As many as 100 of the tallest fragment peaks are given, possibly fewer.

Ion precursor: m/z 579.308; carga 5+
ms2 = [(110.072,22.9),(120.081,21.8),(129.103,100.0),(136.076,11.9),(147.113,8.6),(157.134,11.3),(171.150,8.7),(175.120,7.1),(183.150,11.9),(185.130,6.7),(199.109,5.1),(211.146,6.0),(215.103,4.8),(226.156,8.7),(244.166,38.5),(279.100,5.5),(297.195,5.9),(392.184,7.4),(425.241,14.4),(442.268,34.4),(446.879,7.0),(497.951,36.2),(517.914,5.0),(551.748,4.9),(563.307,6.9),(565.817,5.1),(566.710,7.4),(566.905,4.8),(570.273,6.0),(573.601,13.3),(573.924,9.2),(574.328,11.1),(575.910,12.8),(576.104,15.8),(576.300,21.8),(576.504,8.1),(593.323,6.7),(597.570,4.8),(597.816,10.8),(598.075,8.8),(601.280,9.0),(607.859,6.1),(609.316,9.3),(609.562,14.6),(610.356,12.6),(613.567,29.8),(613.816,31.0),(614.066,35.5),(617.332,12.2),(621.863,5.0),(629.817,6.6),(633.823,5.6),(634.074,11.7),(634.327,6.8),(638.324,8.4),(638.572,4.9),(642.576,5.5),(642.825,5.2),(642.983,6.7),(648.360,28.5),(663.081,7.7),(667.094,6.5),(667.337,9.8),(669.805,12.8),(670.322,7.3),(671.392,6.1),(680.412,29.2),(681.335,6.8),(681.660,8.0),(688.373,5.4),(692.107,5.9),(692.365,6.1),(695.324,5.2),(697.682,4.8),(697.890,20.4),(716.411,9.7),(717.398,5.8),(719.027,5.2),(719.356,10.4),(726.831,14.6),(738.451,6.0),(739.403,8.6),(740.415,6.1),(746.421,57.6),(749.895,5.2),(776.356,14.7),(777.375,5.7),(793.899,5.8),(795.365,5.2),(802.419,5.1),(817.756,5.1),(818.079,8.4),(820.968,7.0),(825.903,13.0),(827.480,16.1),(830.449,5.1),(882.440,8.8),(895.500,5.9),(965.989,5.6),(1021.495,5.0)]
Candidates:
  KVVDPAKIDYLVVNHVEM[+15.9949]DHSGSVPK, 99%
Modified residues: oxidation on M18
Chemical formula: C128H206N34O40S
Intensity explained: 39%
Source protein: Flavorubredoxin (SAMN02745219_01640, A0A1M6G5M6)
Position in protein: 64-89
Order taken from the database: K1-D4, P5-A6, E17-H20, S21-V24
Peak assignments: 110.072 imm(H), 129.103 y1-H2O, 136.076 imm(Y), 147.113 y1, 211.146 b2-NH3, 226.156 y2-H2O, 244.166 y2, 297.195 int PAK, 392.184 int IDY, 425.241 b4-NH3, 442.268 b4, 446.879 y12+++, 517.914 y14+++, 551.748 y10++, 574.328 y6, 575.910 parent-NH3^5, 593.323 b6-NH3, 601.280 y11++, 610.356 b6, 621.863 b11++, 642.983 y17+++, 669.805 y12++, 671.392 b12++, 681.335 y18+++, 688.373 int PAKIDY, 719.027 y19+++, 719.356 y19+++ iso1, 726.831 y13++, 738.451 b7, 776.356 y14++, 793.899 y15-CH4SO++, 817.756 y22+++, 825.903 y15++, 882.440 y16++, 1021.495 y18++

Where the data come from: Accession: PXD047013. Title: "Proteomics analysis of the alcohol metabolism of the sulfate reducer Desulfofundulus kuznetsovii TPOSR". Biological source: Desulfofundulus sp. TPOSR. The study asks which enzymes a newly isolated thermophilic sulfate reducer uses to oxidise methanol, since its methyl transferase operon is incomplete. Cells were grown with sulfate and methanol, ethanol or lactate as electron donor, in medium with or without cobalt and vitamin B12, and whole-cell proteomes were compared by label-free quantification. The sample: strain: TPOSR (DSM 110707); genome: GCF_011393055.1; material: cells; treatment: lactate (20 mM) as electron donor; time: mid-exponential phase. Digestion: trypsin. Instrument: Orbitrap Exploris 480, HCD.